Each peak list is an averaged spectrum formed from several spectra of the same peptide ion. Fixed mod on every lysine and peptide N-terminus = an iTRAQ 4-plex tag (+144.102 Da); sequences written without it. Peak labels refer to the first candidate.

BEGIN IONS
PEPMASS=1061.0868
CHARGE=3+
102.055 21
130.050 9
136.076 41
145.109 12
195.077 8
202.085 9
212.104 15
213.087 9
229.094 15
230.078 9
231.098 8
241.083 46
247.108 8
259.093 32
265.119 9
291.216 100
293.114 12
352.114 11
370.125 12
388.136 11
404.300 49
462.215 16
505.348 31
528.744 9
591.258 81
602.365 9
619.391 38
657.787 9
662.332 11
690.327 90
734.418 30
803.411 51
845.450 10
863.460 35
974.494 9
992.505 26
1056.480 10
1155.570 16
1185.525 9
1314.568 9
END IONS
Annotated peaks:
mz,ion
291.216,y1
404.300,y2
505.348,y3
619.391,y4
734.418,y5
863.460,y6
992.505,y7
1155.570,y8
462.215,b3
591.258,b4
690.327,b5
803.411,b6
602.365,y4-NH3
845.450,y6-H2O
974.494,y7-H2O
662.332,a5
202.085,int. DN-CO
230.078,int. DN
231.098,int. EE-CO
241.083,int. EE-H2O
259.093,int. EE
265.119,int. EY-CO
293.114,int. EY
370.125,int. EEE-H2O
388.136,int. EEE
102.055,Imm-E
136.076,Imm-Y
145.109,cleaved tag
Ranked matches:
1. EGMEVLS[+79.9663]S[+79.9663]DEEEEEEYEEDNTLK (98%)
Chemical formula: C119[13C]6H195N27[15N]2O61P2S
Monoisotopic mass: 3180.2386 Da
Share of listed intensity explained: 87%
Protein: Acidic leucine-rich nuclear phosphoprotein 32-related protein (PF14_0257, Q8ILI6)
Protein's organism: Plasmodium falciparum
Order not fixed by the main ion series: E1-M3, S7-E15

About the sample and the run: The specimen is from Plasmodium falciparum. Dissociation method: HCD.